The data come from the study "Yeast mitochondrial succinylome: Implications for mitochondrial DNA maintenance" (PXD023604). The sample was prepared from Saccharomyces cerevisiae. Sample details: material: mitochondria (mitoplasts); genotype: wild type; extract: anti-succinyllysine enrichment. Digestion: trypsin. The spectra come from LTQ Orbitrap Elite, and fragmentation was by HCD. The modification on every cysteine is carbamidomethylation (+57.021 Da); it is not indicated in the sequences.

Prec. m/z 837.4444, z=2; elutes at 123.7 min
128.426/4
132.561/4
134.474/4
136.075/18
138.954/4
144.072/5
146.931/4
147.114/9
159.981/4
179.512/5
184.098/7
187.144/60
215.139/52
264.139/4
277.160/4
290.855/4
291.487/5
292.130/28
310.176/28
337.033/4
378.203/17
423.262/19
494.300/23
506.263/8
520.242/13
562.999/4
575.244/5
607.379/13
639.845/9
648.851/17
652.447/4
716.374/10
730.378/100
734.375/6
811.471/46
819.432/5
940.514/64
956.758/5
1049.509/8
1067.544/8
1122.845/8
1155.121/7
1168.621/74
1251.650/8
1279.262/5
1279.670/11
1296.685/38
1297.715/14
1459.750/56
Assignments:
m/z 730.378: y11++
m/z 1168.621: y9
m/z 940.514: y8
m/z 187.144: a2
m/z 1459.750: y11
m/z 215.139: b2
m/z 811.471: y7
m/z 1296.685: y10
m/z 310.176: y2
m/z 292.130: internal YQ
m/z 494.300: y4
m/z 423.262: y3
m/z 136.075: imm Y
m/z 378.203: b3
m/z 648.851: y10++
m/z 520.242: internal YQK(succ)
m/z 607.379: y5
m/z 1279.670: y10-NH3
m/z 716.374: b5-H2O
m/z 639.845: y10-H2O++
m/z 147.114: y1
m/z 506.263: b4
m/z 1049.509: b8-H2O
m/z 734.375: b5
Leading candidate: TIYQK(succ)EGFLALYK (prob. 99%)
PTMs: succinylation on K5
Bonds covered: 10 of 12
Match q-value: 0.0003
Taxon: Saccharomyces cerevisiae
Precursor neutral mass: 1672.874 Da